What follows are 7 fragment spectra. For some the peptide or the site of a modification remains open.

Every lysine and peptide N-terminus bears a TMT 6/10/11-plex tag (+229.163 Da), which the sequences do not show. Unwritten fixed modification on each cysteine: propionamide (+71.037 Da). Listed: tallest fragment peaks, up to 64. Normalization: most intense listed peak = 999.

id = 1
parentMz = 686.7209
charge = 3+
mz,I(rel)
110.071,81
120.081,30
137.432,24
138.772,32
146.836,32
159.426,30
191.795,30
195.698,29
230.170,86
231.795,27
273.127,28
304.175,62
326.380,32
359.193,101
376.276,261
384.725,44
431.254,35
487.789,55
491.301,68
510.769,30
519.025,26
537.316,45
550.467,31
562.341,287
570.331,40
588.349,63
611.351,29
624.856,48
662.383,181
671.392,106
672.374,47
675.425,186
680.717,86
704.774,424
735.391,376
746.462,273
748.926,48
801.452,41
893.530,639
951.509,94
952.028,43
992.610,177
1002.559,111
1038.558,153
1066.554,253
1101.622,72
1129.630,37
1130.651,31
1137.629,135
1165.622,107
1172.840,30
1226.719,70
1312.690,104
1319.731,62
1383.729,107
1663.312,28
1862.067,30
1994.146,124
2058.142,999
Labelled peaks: Imm-H 110.071, Imm-F 120.081, tag ion 230.170, y1 376.276, y2 491.301, y3 562.341, b4 588.349, y10++ 662.383, b5-CH4SO 671.392, y4 675.425, p-H2O+++ 680.717, b5 735.391, y5 746.462, y6 893.530, y7 992.610, b8-CH4SO 1002.559, a8 1038.558, b8 1066.554, b9-CH4SO 1101.622, a9 1137.629, b9 1165.622, y9 1226.719, b10 1312.690, b11-CH4SO 1319.731, b11 1383.729, p 2058.142
Assignment: SLGTM[Oxidation]PPHVFAIADK
Posterior probability: 0.99
Modifications: oxidation on M5
Neutral mass: 2057.141 Da
Order not fixed by the main ion series: S1-T4, P7-H8

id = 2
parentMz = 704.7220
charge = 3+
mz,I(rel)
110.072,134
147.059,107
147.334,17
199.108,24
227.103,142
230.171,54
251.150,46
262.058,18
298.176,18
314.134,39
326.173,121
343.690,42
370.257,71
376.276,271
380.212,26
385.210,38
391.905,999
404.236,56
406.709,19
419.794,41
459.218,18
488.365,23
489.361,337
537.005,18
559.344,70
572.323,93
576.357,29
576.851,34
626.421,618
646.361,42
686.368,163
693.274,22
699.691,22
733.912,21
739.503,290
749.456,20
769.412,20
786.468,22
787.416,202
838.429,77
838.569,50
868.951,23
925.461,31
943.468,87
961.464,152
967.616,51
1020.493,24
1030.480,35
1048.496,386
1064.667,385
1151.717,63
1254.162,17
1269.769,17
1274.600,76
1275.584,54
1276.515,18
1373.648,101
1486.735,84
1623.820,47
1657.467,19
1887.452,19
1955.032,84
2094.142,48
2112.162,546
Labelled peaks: Imm-H 110.072, internal-PE-CO 199.108, internal-PE 227.103, tag ion 230.171, internal-IH 251.150, internal-SPE 314.134, internal-PEV 326.173, y4++ 370.257, y1 376.276, b2 404.236, y5++ 419.794, y2 489.361, b4 572.323, y8++ 576.357, y3 626.421, b5 686.368, y4 739.503, b6-H2O 769.412, b6 787.416, y5 838.569, b14++ 868.951, b7 961.464, y6 967.616, b8-H2O 1030.480, b8 1048.496, y7 1064.667, y8 1151.717, b10 1274.600, b11 1373.648, b12 1486.735, b13 1623.820, p 2112.162
Assignment: SSPANTCSPEVIHLK
Posterior probability: 0.99
Modifications: only the fixed ones
Neutral mass: 2111.144 Da
Order not fixed by the main ion series: S1-S2, P3-A4

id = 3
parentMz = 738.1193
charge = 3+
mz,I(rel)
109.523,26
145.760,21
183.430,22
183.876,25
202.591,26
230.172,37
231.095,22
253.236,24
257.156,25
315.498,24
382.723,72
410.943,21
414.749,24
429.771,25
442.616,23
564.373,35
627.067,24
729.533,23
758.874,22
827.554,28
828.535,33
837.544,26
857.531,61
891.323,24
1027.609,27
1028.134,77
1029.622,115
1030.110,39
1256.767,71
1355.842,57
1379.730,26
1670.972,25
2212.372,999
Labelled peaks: tag ion 230.172, b6++ 564.373, y7 857.531, b7 1256.767, b8 1355.842
Assignment: NVDKVLEVPPIVYLR
Posterior probability: 0.60
Also possible: none of these, probability 0.40
Neutral mass: 2211.336 Da

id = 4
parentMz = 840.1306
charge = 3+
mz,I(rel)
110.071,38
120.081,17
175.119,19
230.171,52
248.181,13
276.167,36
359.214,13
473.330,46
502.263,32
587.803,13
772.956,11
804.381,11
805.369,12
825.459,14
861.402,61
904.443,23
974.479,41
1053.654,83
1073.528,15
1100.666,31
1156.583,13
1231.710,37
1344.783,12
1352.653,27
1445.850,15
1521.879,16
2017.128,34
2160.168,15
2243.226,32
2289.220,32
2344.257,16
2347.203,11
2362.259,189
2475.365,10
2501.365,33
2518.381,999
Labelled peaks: Imm-H 110.071, tag ion 230.171, y2 473.330, b5 805.369, b6 904.443, y7 1053.654, b10 1352.653, p 2518.381
Assignment: M[Oxidation]PEMAVPDVHLPELQLPK
Posterior probability: 0.50
Also possible: MPEM[Oxidation]AVPDVHLPELQLPK, probability 0.40
Neutral mass: 2517.370 Da

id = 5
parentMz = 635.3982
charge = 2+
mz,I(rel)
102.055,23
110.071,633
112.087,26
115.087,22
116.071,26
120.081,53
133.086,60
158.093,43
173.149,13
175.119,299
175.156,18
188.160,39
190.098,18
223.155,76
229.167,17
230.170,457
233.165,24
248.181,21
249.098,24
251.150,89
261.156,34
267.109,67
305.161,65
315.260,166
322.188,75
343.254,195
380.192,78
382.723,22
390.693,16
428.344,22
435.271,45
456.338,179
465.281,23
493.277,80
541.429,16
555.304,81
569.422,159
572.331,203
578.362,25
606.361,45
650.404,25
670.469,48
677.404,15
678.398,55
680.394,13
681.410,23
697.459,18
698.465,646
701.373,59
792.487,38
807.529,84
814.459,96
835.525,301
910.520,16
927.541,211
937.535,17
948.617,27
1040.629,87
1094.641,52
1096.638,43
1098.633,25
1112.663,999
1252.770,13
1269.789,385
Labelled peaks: Imm-E 102.055, Imm-H 110.071, Imm-R-NH3 112.087, Imm-F 120.081, y1-NH3 158.093, y1 175.119, internal-HI-CO 223.155, tag ion 230.170, internal-EH-H2O 249.098, internal-HI 251.150, internal-EH 267.109, y2-NH3 305.161, a1 315.260, y2 322.188, b1 343.254, internal-LEH 380.192, a2 428.344, y3 435.271, b2 456.338, internal-LLEH 493.277, a3 541.429, y4-NH3 555.304, b3 569.422, y4 572.331, a4 670.469, b4 698.465, y5 701.373, a5 807.529, y6 814.459, b5 835.525, y7-NH3 910.520, y7 927.541, b6 948.617, p 1269.789
Assignment: ILLEHIFR
Posterior probability: 0.99
Modifications: only the fixed ones
Neutral mass: 1268.782 Da
Order not fixed by the main ion series: none

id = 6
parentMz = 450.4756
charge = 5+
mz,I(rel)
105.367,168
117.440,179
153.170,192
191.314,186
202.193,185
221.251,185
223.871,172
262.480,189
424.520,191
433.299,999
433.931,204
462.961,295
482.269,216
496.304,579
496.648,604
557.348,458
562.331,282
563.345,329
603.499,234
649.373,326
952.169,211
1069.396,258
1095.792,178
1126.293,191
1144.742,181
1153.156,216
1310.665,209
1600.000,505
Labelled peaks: y2 433.299, b9+++ 496.304, y3 562.331, y4 649.373, b10 1600.000
Assignment: GRTELLKETISEGK
Posterior probability: 0.90
Modifications: only the fixed ones
Neutral mass: 2247.342 Da
Order not fixed by the main ion series: G1-T9, G13-K14

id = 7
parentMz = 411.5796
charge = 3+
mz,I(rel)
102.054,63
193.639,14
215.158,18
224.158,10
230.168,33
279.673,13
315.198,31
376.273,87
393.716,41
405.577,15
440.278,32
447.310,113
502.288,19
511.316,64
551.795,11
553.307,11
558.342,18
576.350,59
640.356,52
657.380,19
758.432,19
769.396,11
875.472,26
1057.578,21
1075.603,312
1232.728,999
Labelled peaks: Imm-E 102.054, b1++ 193.639, y2++ 224.158, tag ion 230.168, y3-H2O++ 279.673, y1 376.273, b5++ 393.716, p-H2O+++ 405.577, b2-NH3 440.278, y2 447.310, b3-NH3 511.316, y3-H2O 558.342, y3 576.350, b4-NH3 640.356, b4 657.380, b5-NH3 769.396, p 1232.728
Assignment: RAAEEAK
Posterior probability: 0.65
Also possible: none of these, probability 0.35
Neutral mass: 1231.717 Da

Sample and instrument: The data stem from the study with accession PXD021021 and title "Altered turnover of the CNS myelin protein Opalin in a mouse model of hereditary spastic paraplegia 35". Taxonomy: Mus musculus. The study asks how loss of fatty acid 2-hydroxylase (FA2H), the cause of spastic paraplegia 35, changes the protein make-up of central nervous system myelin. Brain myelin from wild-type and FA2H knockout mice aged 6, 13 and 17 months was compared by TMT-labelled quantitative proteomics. Myelin purified from brain by sucrose gradient; acetone precipitation, DTT reduction, acrylamide alkylation, trypsin digestion, TMTsixplex labelling, OFFGEL fractionation (12 fractions), StageTip desalting; Easy-nLC C18 60 min gradient, Orbitrap Velos HCD top10. Enzymatic digestion was performed using trypsin. For these measurements the instrument was LTQ Orbitrap Velos. Fragments with a clear isotope pattern were recalculated as singly charged ions.